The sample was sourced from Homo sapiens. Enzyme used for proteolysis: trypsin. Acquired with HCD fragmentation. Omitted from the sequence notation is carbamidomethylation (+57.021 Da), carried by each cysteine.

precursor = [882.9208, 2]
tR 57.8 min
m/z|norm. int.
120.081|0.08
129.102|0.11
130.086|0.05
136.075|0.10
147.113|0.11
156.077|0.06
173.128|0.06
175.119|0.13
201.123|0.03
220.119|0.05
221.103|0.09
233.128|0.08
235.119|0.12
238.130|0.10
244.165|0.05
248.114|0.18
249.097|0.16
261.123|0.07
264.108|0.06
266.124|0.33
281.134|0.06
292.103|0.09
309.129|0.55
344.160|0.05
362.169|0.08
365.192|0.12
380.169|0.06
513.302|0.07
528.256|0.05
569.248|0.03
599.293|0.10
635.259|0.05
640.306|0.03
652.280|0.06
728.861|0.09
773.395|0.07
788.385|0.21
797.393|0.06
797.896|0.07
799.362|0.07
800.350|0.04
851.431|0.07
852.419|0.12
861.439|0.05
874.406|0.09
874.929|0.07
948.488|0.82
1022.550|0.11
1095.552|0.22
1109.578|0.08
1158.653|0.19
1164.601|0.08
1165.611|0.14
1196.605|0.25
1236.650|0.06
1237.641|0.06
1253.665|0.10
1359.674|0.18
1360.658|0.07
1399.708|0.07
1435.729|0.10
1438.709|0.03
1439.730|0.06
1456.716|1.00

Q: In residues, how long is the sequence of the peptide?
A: Residues: 16.

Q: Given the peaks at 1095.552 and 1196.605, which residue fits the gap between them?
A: The distance between the peaks is 101.053, which fits the residue mass of threonine (T), 101.048.

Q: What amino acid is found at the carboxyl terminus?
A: R = arginine.

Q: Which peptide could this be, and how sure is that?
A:
- [+43.0058]-QHPYTFPGGSGTVFAR (firm)

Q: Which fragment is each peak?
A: imm(F) 120.081 | imm(Y) 136.075 | int. TV-CO 173.128 | y1 175.119 | int. TV 201.123 | int. PY-CO 233.128 | int. HP 235.119 | int. PY 261.123 | a2 281.134 | b2-NH3 292.103 | b2 309.129 | int. PYT-H2O 344.160 | int. PYT 362.169 | b4 569.248 | b5-H2O 652.280 | y14++ 728.861 | y15-H2O++ 788.385 | y15++ 797.393 | y15++ M+1 797.896 | b6-H2O 799.362 | y9 851.431 | p-NH3++ 874.406 | y10 948.488 | y11 1095.552 | y12 1196.605 | y13 1359.674 | y14-H2O 1438.709 | y14 1456.716

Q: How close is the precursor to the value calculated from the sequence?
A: -6.2 ppm, based on a calculated m/z of 882.9263.

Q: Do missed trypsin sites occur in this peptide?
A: None.